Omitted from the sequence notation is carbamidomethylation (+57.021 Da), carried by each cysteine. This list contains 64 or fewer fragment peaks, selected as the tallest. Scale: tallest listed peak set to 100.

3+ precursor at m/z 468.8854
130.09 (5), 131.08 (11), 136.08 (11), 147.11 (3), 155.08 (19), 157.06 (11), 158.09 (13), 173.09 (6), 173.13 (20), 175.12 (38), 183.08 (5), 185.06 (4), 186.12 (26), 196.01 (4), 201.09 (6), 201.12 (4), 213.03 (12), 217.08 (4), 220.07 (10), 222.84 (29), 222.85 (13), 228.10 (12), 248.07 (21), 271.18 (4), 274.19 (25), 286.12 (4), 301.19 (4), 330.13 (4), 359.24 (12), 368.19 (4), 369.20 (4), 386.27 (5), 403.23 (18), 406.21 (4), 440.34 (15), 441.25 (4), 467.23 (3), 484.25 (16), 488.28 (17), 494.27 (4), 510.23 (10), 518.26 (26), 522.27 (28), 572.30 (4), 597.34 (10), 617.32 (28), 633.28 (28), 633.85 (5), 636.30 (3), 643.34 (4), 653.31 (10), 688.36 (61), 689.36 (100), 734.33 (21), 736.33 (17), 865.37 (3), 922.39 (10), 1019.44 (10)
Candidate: EAGKPGMTDDEVR, probability 0.99
Mods: none; Elemental formula: C56H93N17O23S; Theoretical neutral mass: 1403.6351 Da; Precursor mass error: -0.5 ppm; Bond coverage: 10 of 12; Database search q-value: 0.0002; Source protein: D-glycerate 3-kinase, chloroplastic (KK1_013745, A0A151SU64); Residues: 372-384; Neutral mass: 1403.634 Da; Order not fixed by the main ion series: E1-A2, G3-K4
Matched peaks: y1-NH3 at 158.09, a2 at 173.09, y1 at 175.12, b2-H2O at 183.08, b2 at 201.09, y2 at 274.19, int(PGM) at 286.12, b4-H2O at 368.19, y3 at 403.23, y9++ at 510.23, y4 at 518.26, b6-H2O at 522.27, y5 at 633.28, b7-H2O at 653.31, y6 at 734.33, y7 at 865.37, y8 at 922.39, y9 at 1019.44

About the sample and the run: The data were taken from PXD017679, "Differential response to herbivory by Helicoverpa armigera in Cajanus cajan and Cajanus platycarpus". The sample derives from Cajanus cajan. Sample conditions: material: leaf. The protease here was trypsin. Mass spectrometer used: Q Exactive HF.